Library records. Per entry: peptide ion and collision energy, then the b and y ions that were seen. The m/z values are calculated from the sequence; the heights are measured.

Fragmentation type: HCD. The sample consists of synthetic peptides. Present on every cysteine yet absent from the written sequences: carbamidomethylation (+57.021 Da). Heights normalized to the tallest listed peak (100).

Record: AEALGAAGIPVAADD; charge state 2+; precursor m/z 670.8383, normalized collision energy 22
134.045; 4 [y1]
201.087; 3 [b2]
249.072; 28 [y2]
272.124; 7 [b3]
320.109; 10 [y3]
385.208; 5 [b4]
391.146; 13 [y4]
442.230; 4 [b5]
513.267; 11 [b6]
584.304; 9 [b7]
587.267; 100 [y6]
641.325; 20 [b8]
700.351; 3 [y7]
754.409; 47 [b9]
757.373; 5 [y8]
828.410; 9 [y9]
851.462; 2 [b10]
950.531; 8 [b11]
956.468; 4 [y11]
1021.568; 6 [b12]
1092.605; 7 [b13]

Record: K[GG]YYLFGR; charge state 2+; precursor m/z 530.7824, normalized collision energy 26
175.119; 11 [y1]
232.140; 16 [y2]
379.209; 35 [y3]
406.208; 16 [b2]
492.293; 28 [y4]
569.272; 12 [b3]
655.356; 100 [y5]
682.356; 12 [b4]
818.420; 37 [y6]
829.424; 8 [b5]

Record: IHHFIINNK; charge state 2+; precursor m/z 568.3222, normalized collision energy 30
147.113; 18 [y1]
251.150; 90 [b2]
261.156; 15 [y2]
375.199; 17 [y3]
388.209; 26 [b3]
443.251; 48 [y7^2+]
488.283; 20 [y4]
511.780; 51 [y8^2+]
535.278; 17 [b4]
601.367; 21 [y5]
648.362; 20 [b5]
748.435; 43 [y6]
761.446; 10 [b6]
875.489; 3 [b7]
885.494; 100 [y7]

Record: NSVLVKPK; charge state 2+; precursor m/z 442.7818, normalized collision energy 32
147.113; 6 [y1]
202.082; 50 [b2]
244.166; 78 [y2]
292.710; 7 [y5^2+]
301.151; 38 [b3]
342.244; 5 [y6^2+]
372.261; 36 [y3]
385.760; 4 [y7^2+]
414.235; 6 [b4]
471.329; 40 [y4]
584.413; 100 [y5]
683.481; 41 [y6]
770.513; 9 [y7]

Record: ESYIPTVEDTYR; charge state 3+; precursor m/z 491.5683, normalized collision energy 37
175.119; 100 [y1]
217.082; 18 [b2]
338.182; 45 [y2]
380.145; 73 [b3]
439.230; 38 [y3]
490.738; 5 [y8^2+]
493.229; 25 [b4]
554.257; 40 [y4]
683.299; 92 [y5]
782.368; 27 [y6]
883.416; 18 [y7]
980.468; 5 [y8]

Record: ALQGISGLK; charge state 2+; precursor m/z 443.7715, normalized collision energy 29
147.113; 11 [y1]
185.128; 50 [b2]
259.171; 2 [y5^2+]
260.197; 5 [y2]
313.187; 7 [b3]
317.218; 22 [y3]
351.711; 15 [y7^2+]
370.208; 3 [b4]
404.250; 39 [y4]
408.253; 9 [y8^2+]
517.334; 8 [y5]
574.356; 100 [y6]
702.414; 75 [y7]
815.499; 3 [y8]

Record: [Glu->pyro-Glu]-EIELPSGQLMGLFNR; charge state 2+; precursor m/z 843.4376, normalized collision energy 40
175.119; 19 [y1]
225.123; 29 [b2]
289.162; 12 [y2]
354.166; 33 [b3]
436.230; 21 [y3]
467.250; 7 [b4]
606.336; 39 [y5]
737.376; 38 [y6]
850.460; 26 [y7]
1035.540; 24 [y9]
1122.572; 32 [y10]
1219.625; 100 [y11]

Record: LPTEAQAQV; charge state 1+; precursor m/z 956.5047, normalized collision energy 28
211.144; 10 [b2]
246.145; 12 [y2]
312.192; 7 [b3]
317.182; 7 [y3]
441.234; 31 [b4]
445.241; 16 [y4]
512.271; 61 [b5]
516.278; 11 [y5]
640.330; 99 [b6]
645.320; 6 [y6]
711.367; 100 [b7]
746.368; 5 [y7]
839.426; 72 [b8]
843.421; 26 [y8]

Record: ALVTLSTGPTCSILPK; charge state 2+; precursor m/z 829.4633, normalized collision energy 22
147.113; 2 [y1]
185.128; 10 [b2]
244.166; 69 [y2]
284.197; 12 [b3]
357.250; 25 [y3]
385.245; 21 [b4]
470.334; 11 [y4]
498.329; 28 [b5]
557.366; 6 [y5]
580.803; 4 [y11^2+]
585.361; 13 [b6]
637.345; 4 [y12^2+]
686.408; 7 [b7]
687.869; 23 [y13^2+]
717.396; 2 [y6]
737.403; 16 [y14^2+]
743.430; 8 [b8]
915.497; 53 [y8]
972.518; 82 [y9]
1073.566; 47 [y10]
1101.561; 3 [b11]
1160.598; 100 [y11]
1188.593; 2 [b12]
1273.682; 21 [y12]
1301.677; 7 [b13]
1374.730; 21 [y13]
1414.761; 29 [b14]
1473.798; 2 [y14]

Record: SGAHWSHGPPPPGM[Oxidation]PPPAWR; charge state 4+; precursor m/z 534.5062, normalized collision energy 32
175.119; 5 [y1]
265.148; 3 [y4^2+]
306.472; 2 [b9^3+]
313.674; 24 [y5^2+]
338.823; 2 [b10^3+]
353.157; 5 [b4]
362.200; 36 [y6^2+]
371.174; 2 [b11^3+]
410.678; 11 [b8^2+]
432.235; 4 [y3]
459.204; 22 [b9^2+]
507.731; 52 [b10^2+]
529.288; 39 [y4]
539.236; 4 [b5]
556.257; 29 [b11^2+]
561.282; 3 [y10^2+]
604.783; 3 [b12^2+]
626.341; 47 [y5]
633.294; 100 [b13^2+]
706.812; 12 [b14^2+]
723.394; 98 [y6]
763.327; 5 [b7]
820.349; 11 [b8]
917.401; 7 [b9]
1014.454; 6 [b10]

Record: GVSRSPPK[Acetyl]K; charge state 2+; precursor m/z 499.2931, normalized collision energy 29
147.113; 76 [y1]
157.097; 20 [b2]
292.661; 27 [b6^2+]
317.218; 10 [y2]
400.230; 11 [b4]
414.271; 12 [y3]
421.248; 12 [y7^2+]
426.240; 38 [b8^2+]
487.262; 28 [b5]
511.324; 31 [y4]
598.356; 9 [y5]
841.489; 35 [y7]
851.473; 100 [b8]

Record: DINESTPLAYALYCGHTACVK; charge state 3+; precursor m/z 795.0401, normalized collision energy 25
147.113; 1 [y1]
229.118; 15 [b2]
343.161; 14 [b3]
406.212; 1 [y3]
472.204; 12 [b4]
548.239; 2 [y9^2+]
559.236; 2 [b5]
578.297; 3 [y5]
640.300; 3 [y11^2+]
660.284; 3 [b6]
715.356; 1 [y6]
721.831; 6 [y12^2+]
757.336; 9 [b7]
772.377; 2 [y7]
813.892; 4 [y14^2+]
862.418; 100 [y15^2+]
912.942; 37 [y16^2+]
932.408; 7 [y8]
956.458; 63 [y17^2+]
1020.979; 19 [y18^2+]
1069.469; 7 [b19^2+]
1078.001; 39 [y19^2+]
1095.471; 10 [y9]
1208.555; 8 [y10]
1279.592; 8 [y11]
1442.656; 5 [y12]
1513.693; 3 [y13]

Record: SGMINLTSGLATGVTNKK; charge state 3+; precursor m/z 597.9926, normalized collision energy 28
145.061; 5 [b2]
147.113; 4 [y1]
276.101; 36 [b3]
374.222; 5 [y7^2+]
389.185; 7 [b4]
389.251; 3 [y3]
409.740; 3 [y8^2+]
466.282; 2 [y9^2+]
490.298; 6 [y4]
494.793; 5 [y10^2+]
538.309; 11 [y11^2+]
588.833; 49 [y12^2+]
616.312; 4 [b6]
645.375; 30 [y13^2+]
646.388; 16 [y6]
702.396; 100 [y14^2+]
747.436; 18 [y7]
758.938; 64 [y15^2+]
818.473; 17 [y8]
824.459; 10 [y16^2+]
852.969; 6 [y17^2+]
861.413; 3 [b9]
931.557; 4 [y9]
988.579; 7 [y10]
1075.611; 13 [y11]
1176.658; 10 [y12]
1289.742; 2 [y13]

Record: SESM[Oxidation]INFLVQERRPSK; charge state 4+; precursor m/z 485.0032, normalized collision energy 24
147.113; 1 [y1]
215.138; 1 [y5^3+]
217.082; 40 [b2]
304.114; 4 [b3]
322.204; 5 [y5^2+]
333.861; 2 [y8^3+]
371.556; 4 [y9^3+]
420.579; 9 [y10^3+]
450.754; 8 [y7^2+]
451.149; 18 [b4]
458.593; 6 [y11^3+]
496.288; 4 [y12^3+]
500.288; 84 [y8^2+]
545.300; 8 [y13^3+]
556.830; 77 [y9^2+]
564.233; 8 [b5]
574.310; 100 [y14^3+]
617.324; 2 [y15^3+]
630.365; 98 [y10^2+]
678.276; 9 [b6]
687.386; 53 [y11^2+]
743.928; 39 [y12^2+]
825.345; 5 [b7]